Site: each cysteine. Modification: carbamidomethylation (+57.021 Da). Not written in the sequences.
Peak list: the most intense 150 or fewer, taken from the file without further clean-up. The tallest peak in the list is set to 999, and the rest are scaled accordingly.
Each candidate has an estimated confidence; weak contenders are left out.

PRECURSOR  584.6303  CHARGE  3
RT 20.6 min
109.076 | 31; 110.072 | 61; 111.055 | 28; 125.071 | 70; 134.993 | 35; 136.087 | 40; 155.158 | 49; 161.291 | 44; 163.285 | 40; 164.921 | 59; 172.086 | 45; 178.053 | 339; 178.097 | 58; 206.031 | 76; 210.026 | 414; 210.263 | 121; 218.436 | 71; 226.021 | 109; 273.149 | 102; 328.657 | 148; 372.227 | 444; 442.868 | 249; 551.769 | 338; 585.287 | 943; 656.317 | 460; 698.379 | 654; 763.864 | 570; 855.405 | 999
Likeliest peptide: RGDGAAGAAGAQAPASAPAGK
How sure: tentative
Precursor neutral mass: 1750.869 Da
Assigned peaks: y4 372.227, y8 698.379, b8 656.317, b8²⁺ 328.657, b11 +AGA 855.405

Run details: The sample comes from Chlamydomonas reinhardtii. Sample conditions: material: isolated lipid droplets; treatment: nitrogen starvation; genotype: abhd1-1 knockout. The digesting enzyme was trypsin. Acquired on Q Exactive HF.